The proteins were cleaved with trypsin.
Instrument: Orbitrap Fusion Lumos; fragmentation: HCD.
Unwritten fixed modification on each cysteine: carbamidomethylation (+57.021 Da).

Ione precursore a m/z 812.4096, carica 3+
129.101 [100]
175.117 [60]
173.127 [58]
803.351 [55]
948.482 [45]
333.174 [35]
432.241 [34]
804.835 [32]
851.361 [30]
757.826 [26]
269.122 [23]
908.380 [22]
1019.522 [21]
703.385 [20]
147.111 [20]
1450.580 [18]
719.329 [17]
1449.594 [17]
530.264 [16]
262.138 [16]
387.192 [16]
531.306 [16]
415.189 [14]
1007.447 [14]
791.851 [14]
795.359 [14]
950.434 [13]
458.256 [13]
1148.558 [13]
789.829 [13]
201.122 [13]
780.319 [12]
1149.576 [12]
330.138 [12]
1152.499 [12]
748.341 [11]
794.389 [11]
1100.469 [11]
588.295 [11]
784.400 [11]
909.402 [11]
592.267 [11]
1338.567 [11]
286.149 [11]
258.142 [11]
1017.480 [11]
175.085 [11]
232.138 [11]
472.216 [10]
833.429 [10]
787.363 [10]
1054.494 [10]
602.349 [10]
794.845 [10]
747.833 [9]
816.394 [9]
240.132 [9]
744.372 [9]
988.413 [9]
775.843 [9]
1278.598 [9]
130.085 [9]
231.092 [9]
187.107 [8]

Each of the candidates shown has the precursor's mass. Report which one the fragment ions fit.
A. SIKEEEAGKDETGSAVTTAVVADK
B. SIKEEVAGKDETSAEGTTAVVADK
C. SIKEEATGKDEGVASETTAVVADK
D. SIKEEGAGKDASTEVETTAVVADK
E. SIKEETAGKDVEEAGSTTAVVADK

Candidate E.

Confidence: near certain
Fragment matches: 129.101 y1-H2O; 130.085 y1-NH3; 147.111 y1; 173.127 a2; 201.122 b2; 262.138 y2; 333.174 y3; 432.241 y4; 458.256 b4; 530.264 b10 2+; 531.306 y5; 602.349 y6; 703.385 y7; 744.372 b14 2+; 816.394 b8; 948.482 y10; 1019.522 y11; 1148.558 y12